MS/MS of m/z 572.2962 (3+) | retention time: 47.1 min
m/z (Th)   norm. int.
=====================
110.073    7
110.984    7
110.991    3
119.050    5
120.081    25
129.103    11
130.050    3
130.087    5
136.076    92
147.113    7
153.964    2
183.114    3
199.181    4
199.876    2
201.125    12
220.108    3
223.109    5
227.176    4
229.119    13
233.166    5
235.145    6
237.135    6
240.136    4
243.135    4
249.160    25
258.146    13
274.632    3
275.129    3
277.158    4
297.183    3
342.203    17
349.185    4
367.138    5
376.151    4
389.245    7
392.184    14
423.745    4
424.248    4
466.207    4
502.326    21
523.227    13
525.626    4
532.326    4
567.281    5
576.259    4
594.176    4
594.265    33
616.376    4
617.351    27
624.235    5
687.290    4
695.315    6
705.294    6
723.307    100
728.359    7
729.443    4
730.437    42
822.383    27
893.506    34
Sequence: VHGGDGAEVYIDLLQ[Deamidated]K
Probability correct: 0.99
Calculated monoisotopic mass: 1713.8574 Da
Share of listed intensity explained: 80%
Source protein: Gamma-tubulin complex component 2 (TUBGCP2, Q9BSJ2)
Residues: 19-34
Observed mass: 1713.867 Da
Stretches of unproven order: V1-H2, G3-D5, L14-Q15
Peak identities: 110.07 (imm(H)), 129.10 (y1-H2O), 130.09 (y1-NH3), 136.08 (imm(Y)), 147.11 (y1), 199.18 (int(LL-CO)), 201.13 (int(EV-CO)), 227.18 (int(LL)), 229.12 (int(EV)), 237.14 (b2), 243.14 (int(LQ[Deamidated])), 249.16 (int(YI-CO)), 258.15 (y2-H2O), 277.16 (int(YI)), 342.20 (int(IDL)), 367.14 (int(HGGD)), 389.25 (y3), 392.18 (int(EVY)), 466.21 (b5), 502.33 (y4), 523.23 (b6), 576.26 (b7-H2O), 594.27 (b7), 617.35 (y5), 695.32 (a8), 705.29 (b8-H2O), 723.31 (b8), 730.44 (y6), 822.38 (b9), 893.51 (y7)

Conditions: This sample is of Homo sapiens origin. Proteolysis was carried out with trypsin. Fragmentation: HCD.